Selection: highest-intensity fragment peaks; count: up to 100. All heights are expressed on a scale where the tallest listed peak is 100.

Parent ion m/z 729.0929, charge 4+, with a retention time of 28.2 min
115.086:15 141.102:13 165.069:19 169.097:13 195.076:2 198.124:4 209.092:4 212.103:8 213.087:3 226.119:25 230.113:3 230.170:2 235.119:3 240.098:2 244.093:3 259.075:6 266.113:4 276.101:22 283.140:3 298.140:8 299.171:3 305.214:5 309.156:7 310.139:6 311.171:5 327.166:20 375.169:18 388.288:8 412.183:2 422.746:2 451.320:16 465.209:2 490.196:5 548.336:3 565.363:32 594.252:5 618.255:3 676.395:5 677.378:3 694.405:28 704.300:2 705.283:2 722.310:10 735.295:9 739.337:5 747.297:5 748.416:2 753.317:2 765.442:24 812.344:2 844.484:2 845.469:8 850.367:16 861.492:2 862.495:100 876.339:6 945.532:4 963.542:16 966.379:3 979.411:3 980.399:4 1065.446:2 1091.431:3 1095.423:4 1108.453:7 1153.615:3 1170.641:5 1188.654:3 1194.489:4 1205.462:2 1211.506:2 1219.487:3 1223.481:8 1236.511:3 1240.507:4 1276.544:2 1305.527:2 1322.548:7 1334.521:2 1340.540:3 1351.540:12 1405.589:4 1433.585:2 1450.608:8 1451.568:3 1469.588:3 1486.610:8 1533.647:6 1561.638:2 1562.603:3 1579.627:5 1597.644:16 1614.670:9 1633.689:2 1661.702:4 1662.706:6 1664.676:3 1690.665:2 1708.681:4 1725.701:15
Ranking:
  M(ox)QVDQEEPHTEEQQPQTPAENK(tmtpro): 99%
Modifications: oxidation on M1 and a TMTpro tag on K22
Elemental formula: C114[13C]7H190N32[15N]2O47S
Calculated monoisotopic mass: 2912.3419 Da
Explained intensity: 71%
Backbone bonds with an ion: 17 of 21
Taxon: Rattus norvegicus
Assignments:
| m/z | ion |
|---|---|
| 141.10 | internal PA-CO |
| 169.10 | internal PA |
| 198.12 | internal QP-CO |
| 212.10 | b2-CH4SO+ |
| 226.12 | internal QP |
| 230.11 | internal QT |
| 235.12 | internal PH |
| 244.09 | internal DQ |
| 259.08 | b2-NH3+ |
| 276.10 | b2+ |
| 298.14 | internal PAE |
| 305.21 | cleaved tag |
| 309.16 | internal PQT-H2O |
| 311.17 | b3-CH4SO+ |
| 327.17 | internal PQT |
| 375.17 | b3+ |
| 412.18 | internal PAEN |
| 422.75 | y5-H2O++ |
| 451.32 | y1+ |
| 465.21 | internal EPHT |
| 490.20 | b4+ |
| 548.34 | y2-NH3+ |
| 565.36 | y2+ |
| 594.25 | internal PHTEE |
| 618.26 | b5+ |
| 676.40 | y3-H2O+ |
| 677.38 | y3-NH3+ |
| 694.41 | y3+ |
| 722.31 | internal PHTEEQ |
| 735.30 | b12++ |
| 747.30 | b6+ |
| 748.42 | y4-NH3+ |
| 765.44 | y4+ |
| 812.34 | b7-CH4SO+ |
| 844.48 | y5-H2O+ |
| 845.47 | y5-NH3+ |
| 862.50 | y5+ |
| 876.34 | b7+ |
| 945.53 | y6-H2O+ |
| 963.54 | y6+ |
| 1170.64 | y8-H2O+ |
| 1188.65 | y8+ |
| 1211.51 | b10+ |
| 1276.54 | b11-CH4SO+ |
| 1340.54 | b11+ |
| 1405.59 | b12-CH4SO+ |
| 1451.57 | b12-H2O+ |
| 1469.59 | b12+ |
| 1533.65 | b13-CH4SO+ |
| 1579.63 | b13-H2O+ |
| 1597.64 | b13+ |
| 1661.70 | b14-CH4SO+ |
| 1662.71 | b14-CH4SO+ 13C |
| 1708.68 | b14-NH3+ |
| 1725.70 | b14+ |

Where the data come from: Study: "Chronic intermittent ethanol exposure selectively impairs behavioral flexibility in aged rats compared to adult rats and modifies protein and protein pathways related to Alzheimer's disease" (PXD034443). The biological source of the sample is Rattus norvegicus. Digested with trypsin. Data acquired on Q Exactive HF.